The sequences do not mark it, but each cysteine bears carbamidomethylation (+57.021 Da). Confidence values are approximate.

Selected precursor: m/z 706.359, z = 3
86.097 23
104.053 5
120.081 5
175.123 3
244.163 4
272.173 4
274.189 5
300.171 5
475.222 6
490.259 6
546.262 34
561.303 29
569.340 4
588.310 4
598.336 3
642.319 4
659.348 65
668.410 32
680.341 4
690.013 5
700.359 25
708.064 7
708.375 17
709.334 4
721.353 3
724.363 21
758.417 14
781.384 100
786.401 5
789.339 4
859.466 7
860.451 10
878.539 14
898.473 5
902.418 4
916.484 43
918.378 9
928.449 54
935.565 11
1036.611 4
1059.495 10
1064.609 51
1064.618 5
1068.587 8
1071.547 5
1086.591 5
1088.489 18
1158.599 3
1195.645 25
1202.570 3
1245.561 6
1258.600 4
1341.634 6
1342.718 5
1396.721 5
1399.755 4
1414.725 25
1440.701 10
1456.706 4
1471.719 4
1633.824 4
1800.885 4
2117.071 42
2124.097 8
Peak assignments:
L/I immonium 86.097
a2+ 272.173
b2+ 300.171
y4+ 475.222
y5+ 546.262
y6-NH3+ 642.319
y6+ 659.348
precursor-H2O+++ 700.359
y7+ 758.417
b7+ 789.339
y8+ 859.466
y9-H2O+ 898.473
y9+ 916.484
b8+ 918.378
y11-H2O+ 1068.587
y11+ 1086.591
b10+ 1088.489
b12+ 1258.600
b13-H2O+ 1341.634
y14+ 1399.755
b14-H2O+ 1440.701
Leading candidate: WISDSEAELGLGTVLAQDGR (0.99)
Mods: none
Theoretical neutral mass: 2116.0437 Da
Explained intensity: 35%
Protein match: RNA polymerase-associated protein RapA (rapA, Q3KGV8)
Order not shown by the fragments: W1-I2, S3-E6, Q17-R20

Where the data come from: The sample derives from Pseudomonas fluorescens. Sample conditions: material: cells; medium: BHI broth; time: 24 h growth; extract: whole-cell lysate, tryptic digest. Proteolytic enzyme: trypsin. Data were collected on TripleTOF 6600.